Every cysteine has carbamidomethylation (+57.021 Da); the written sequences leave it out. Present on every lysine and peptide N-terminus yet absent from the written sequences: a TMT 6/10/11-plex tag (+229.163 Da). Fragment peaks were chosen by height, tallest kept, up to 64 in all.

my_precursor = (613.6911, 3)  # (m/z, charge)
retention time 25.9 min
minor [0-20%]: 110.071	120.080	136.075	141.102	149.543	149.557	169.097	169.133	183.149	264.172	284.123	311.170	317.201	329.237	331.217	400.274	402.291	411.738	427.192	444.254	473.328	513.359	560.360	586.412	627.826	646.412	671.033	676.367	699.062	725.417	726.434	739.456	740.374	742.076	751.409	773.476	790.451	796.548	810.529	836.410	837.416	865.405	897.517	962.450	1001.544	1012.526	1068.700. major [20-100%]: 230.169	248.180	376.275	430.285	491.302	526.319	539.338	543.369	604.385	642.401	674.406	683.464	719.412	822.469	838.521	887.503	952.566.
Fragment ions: {"tag ion": 230.169, "int PAD": 284.123, "int PVN": 311.170, "b1": 329.237, "y1": 376.275, "b2": 400.274, "y6^2": 444.254, "y2": 491.302, "b3": 513.359, "y3": 604.385, "b4": 642.401, "y4": 719.412, "b5": 739.456, "y5": 790.451, "a6": 810.529, "b6": 838.521, "y6": 887.503, "b7": 952.566, "y7": 1001.544}
Peptide call: VALEPVNPADLDK [99%]
Modifications: only the fixed ones; Molecular formula: C77[13C]8H141N17[15N]2O25; Backbone bonds with an ion: 12 of 12; Protein: Ribosome assembly protein 1 (CTHT_0026940, G0S6U8); Taxon: Chaetomium thermophilum; Precursor neutral mass: 1838.051 Da; Order not fixed by the main ion series: none
Likely interfering peptide: SLLPPLK/2 at m/z 613.42, with b2 430.285, b3 543.369, y3 586.412, y4 683.464, y5 796.548

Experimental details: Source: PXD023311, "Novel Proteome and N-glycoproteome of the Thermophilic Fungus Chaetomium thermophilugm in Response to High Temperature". Sample organism: Thermochaetoides thermophila. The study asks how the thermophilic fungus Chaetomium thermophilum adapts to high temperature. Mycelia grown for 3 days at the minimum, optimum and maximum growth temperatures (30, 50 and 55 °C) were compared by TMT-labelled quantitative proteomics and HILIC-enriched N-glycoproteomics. Sample conditions: strain: CGMCC 3.17990; material: mycelium; medium: CCM medium; time: 3 days growth; temperature: 30, 50 and 55 °C mixed in one TMT set; fraction: 13. Proteins were cut into peptides with trypsin. Instrument = Q Exactive Plus; fragmentation = HCD.